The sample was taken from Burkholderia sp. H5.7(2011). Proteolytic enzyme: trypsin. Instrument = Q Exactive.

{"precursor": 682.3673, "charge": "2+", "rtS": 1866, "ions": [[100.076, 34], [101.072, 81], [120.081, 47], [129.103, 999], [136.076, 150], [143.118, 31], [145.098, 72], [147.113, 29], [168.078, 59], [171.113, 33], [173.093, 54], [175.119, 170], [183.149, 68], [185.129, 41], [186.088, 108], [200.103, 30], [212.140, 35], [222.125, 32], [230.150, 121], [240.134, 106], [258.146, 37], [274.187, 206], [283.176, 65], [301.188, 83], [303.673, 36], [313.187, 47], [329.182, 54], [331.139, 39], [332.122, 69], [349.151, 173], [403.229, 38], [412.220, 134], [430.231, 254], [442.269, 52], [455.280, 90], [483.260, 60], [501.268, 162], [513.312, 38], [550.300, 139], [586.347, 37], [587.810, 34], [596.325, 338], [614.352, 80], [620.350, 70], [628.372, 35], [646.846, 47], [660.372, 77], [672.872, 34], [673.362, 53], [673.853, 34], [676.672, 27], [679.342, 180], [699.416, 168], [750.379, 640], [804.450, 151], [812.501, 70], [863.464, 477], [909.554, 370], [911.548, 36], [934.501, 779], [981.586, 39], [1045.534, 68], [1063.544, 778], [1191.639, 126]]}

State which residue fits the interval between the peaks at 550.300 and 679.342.
Here the gap is 129.042, a match for glutamate (E) with its residue mass of 129.043.

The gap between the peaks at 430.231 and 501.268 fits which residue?
The interval measures 71.037 and matches alanine (A), residue mass 71.037.

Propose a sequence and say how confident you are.
ATKEAIAEFEVR (99%)

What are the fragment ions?
934.501 (y8) | 1063.544 (y9) | 750.379 (y6) | 863.464 (y7) | 596.325 (y10^2) | 430.231 (b4) | 274.187 (y2) | 679.342 (y5) | 175.119 (y1) | 501.268 (b5) | 550.300 (y4) | 412.220 (b4-H2O) | 1191.639 (y10) | 230.150 (int(TK)) | 240.134 (int(KE-H2O)) | 301.188 (b3) | 614.352 (b6) | 145.098 (a2) | 1045.534 (y9-H2O) | 283.176 (b3-H2O) | 483.260 (b5-H2O) | 173.093 (b2) | 329.182 (int(KEA)) | 673.362 (p-H2O^2) | 442.269 (int(KEAI)) | 120.081 (immonium F) | 646.846 (y11^2) | 185.129 (int(AI)) | 403.229 (y3) | 258.146 (int(KE)) | 212.140 (int(TK-H2O)) | 673.853 (p-NH3^2) | 587.810 (y10-NH3^2)

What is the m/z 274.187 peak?
At m/z 274.187: y2, corresponding to the last 2 residues (VR), charge 1+.

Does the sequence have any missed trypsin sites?
The missed-cleavage count is 1, with no cut after K3.